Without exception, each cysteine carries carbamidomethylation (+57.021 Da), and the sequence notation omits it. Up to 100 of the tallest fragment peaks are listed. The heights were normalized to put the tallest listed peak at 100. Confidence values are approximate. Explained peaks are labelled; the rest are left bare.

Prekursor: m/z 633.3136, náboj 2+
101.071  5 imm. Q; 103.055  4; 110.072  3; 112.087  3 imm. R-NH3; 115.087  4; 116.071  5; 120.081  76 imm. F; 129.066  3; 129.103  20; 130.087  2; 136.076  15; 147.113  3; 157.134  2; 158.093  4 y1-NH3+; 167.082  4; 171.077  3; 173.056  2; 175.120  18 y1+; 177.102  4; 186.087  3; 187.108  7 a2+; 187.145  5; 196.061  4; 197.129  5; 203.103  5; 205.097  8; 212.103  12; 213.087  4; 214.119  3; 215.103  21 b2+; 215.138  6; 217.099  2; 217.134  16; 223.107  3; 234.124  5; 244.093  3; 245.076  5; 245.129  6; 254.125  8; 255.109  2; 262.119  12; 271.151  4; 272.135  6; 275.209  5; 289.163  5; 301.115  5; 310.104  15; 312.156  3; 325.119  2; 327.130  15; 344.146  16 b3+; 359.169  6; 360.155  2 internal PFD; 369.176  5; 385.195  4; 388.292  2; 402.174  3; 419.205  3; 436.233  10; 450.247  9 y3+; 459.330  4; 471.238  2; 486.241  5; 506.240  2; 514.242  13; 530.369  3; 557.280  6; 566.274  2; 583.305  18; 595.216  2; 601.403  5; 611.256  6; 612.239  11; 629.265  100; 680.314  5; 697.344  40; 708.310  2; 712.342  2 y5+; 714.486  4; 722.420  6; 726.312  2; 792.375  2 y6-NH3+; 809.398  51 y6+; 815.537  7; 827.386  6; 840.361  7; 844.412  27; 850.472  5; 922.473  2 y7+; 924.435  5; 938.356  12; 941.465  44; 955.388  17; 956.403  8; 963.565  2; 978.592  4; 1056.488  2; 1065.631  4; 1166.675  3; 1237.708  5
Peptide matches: {"VDEIPFDFQR": "firm, 99%"}
Monoisotopic mass: 1264.6088 Da
Share of listed intensity explained: 24%
Backbone bonds with an ion: 6 of 9
Stretches of unproven order: V1-D2, F6-D7, F8-Q9
Apparently also in the isolation window: NRNEDPNDPFNFFNR/3 at m/z 632.62, with 271.15 (b2+); 289.16 (y2+); 385.20 (b3+); 436.23 (y3+); 514.24 (b4+); 583.31 (y4+); 629.27 (b5+); 697.34 (y5+); 840.36 (b7+); 844.41 (y6+); 941.47 (y7+); 955.39 (b8+); 1056.49 (y8+)

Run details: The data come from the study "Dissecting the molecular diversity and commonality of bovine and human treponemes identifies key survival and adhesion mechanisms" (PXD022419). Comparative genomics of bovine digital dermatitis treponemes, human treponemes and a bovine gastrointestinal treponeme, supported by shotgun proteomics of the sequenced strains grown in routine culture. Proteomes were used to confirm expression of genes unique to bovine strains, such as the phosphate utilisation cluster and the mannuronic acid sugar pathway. Sample details: material: cell pellet. Protease for the digest: trypsin. The instrument used was Q Exactive.